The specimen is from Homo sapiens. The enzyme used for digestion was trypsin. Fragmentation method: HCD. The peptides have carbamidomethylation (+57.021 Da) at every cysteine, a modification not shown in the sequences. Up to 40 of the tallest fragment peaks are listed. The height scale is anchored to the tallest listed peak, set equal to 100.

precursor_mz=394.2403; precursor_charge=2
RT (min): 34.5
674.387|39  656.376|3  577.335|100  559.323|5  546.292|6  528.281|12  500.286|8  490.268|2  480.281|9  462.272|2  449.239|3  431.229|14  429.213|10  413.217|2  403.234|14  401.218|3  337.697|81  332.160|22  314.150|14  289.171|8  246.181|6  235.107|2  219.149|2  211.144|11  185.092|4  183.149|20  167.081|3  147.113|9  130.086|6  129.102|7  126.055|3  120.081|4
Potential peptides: {"IPPSFVK": "99%"}
Mods: none | Elemental formula: C39H62N8O9 | Theoretical neutral mass: 786.4640 Da | Matched intensity: 90% | Protein's organism: Homo sapiens | Precursor neutral mass: 786.466 Da
Explained peaks:
120.08 → imm(F)
129.10 → y1-H2O
130.09 → y1-NH3
147.11 → y1
167.08 → PS-H2O internal
183.15 → a2
185.09 → PS internal
211.14 → b2
235.11 → SF internal
246.18 → y2
289.17 → y5^2
314.15 → PSF-H2O internal
332.16 → PSF internal
337.70 → y6^2
429.21 → PPSF internal
431.23 → PSFV internal
462.27 → y4-H2O
480.28 → y4
528.28 → PPSFV internal
559.32 → y5-H2O
577.34 → y5
656.38 → y6-H2O
674.39 → y6